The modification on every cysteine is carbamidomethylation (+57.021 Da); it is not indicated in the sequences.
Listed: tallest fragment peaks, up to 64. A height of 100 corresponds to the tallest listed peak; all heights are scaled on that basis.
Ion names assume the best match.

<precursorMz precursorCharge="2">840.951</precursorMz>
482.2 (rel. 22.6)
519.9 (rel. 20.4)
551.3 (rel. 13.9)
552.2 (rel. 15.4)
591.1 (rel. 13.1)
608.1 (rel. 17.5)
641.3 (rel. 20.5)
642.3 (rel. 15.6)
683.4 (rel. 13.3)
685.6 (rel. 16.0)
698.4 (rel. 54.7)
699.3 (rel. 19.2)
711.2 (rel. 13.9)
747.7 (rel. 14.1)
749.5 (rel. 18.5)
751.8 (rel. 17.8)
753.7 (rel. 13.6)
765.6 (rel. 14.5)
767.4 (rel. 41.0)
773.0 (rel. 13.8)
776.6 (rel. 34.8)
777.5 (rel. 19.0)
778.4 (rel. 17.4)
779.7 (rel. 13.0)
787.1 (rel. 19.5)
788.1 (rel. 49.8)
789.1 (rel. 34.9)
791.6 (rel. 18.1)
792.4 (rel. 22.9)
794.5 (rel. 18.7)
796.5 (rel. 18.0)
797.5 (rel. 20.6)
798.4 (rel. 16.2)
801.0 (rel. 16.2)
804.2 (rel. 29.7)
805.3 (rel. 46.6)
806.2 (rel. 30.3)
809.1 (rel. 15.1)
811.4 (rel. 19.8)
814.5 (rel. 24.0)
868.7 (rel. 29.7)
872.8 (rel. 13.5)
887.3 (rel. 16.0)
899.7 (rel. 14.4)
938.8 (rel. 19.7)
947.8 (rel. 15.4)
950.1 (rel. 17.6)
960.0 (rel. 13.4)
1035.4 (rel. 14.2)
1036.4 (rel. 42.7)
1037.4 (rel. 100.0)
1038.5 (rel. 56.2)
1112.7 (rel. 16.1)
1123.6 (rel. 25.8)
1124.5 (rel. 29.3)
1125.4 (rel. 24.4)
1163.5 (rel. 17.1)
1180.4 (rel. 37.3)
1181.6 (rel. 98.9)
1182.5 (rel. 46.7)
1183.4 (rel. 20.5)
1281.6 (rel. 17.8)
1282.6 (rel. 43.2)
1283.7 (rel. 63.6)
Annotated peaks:
482.2  b5-18
551.3  y5
683.4  y6
698.4  y13^2+
776.6  y15^2+
811.4  y7
1037.4  y9
1038.5  y9 isotope
1124.5  y10
1125.4  y10 isotope
1181.6  y11
1182.5  y11 isotope
1282.6  y12
Interpretation: EGVLTGSPEQK(+4)EEAAK(+4)
Chance of being right: 99%
Next best: none in contention
Formula: C70H109[2H]8N19O28
Bond coverage: 9 of 15
Order taken from the database: G2-V3, P8-E9, E12-K16

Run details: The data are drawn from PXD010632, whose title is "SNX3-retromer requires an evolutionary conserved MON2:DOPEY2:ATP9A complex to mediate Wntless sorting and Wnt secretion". Organism of origin: Homo sapiens. SILAC-labelled (light/medium/heavy) RPE-1 cells lysed in NP40 buffer; GFP nanotrap immunoisolation; pooled beads eluted in LDS buffer; SDS-PAGE separation; LC-MS/MS on LTQ Orbitrap Velos. The sample: strain: RPE-1; material: cell lysate; extract: GFP nanotrap immunoprecipitation; silac channels: GFP (light), GFP-SNX3 (medium), GFP-SNX12 (heavy). Protease used: trypsin. Recorded with CID fragmentation (instrument: LTQ Orbitrap Velos). Expect fragment mass errors of up to 0.5 m/z.